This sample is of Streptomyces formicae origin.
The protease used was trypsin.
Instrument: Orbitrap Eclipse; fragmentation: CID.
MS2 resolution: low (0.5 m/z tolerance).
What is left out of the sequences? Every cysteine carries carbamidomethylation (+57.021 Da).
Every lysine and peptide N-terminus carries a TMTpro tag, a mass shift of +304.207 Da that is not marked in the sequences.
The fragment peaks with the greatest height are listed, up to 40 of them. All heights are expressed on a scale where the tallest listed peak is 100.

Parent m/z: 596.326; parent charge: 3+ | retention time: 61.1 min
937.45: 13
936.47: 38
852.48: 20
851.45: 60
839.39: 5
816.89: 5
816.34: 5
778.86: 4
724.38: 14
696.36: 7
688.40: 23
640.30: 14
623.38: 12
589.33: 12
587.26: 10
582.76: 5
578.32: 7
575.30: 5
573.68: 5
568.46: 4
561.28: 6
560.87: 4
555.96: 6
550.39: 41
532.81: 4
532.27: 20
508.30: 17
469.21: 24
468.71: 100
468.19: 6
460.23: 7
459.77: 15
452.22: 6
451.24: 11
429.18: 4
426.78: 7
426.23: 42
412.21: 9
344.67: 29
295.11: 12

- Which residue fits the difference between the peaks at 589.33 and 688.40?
  They sit 99.07 apart, and that matches valine (V) (residue mass 99.07).

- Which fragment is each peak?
  451.24 y1 | 508.30 y2 | 623.38 y3 | 724.38 y4 | 839.39 y5 | 936.47 y6 | 468.71 y6(2+) | 550.39 y7(2+) | 589.33 b2 | 295.11 b2(2+) | 688.40 b3 | 344.67 b3(2+) | 851.45 b4 | 426.23 b4(2+) | 532.27 b6(2+) | 582.76 b7(2+) | 640.30 b8(2+) | 459.77 y6-H2O(2+) | 561.28 a2 | 852.48 b4 iso1 | 937.45 y6 iso1

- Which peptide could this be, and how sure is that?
  FHVYPDTDGK
How sure: 99%
Other candidates: -

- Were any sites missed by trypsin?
  Missed cleavages: none.

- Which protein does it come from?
  Zinc metalloproteinase / aureolysin (KY5_6977c, A0A291QKM1), residues 684 to 693.

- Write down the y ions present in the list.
  y1, y2, y3, y4, y5, y6 and y7.

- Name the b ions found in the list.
  b2, b3, b4, b6, b7 and b8.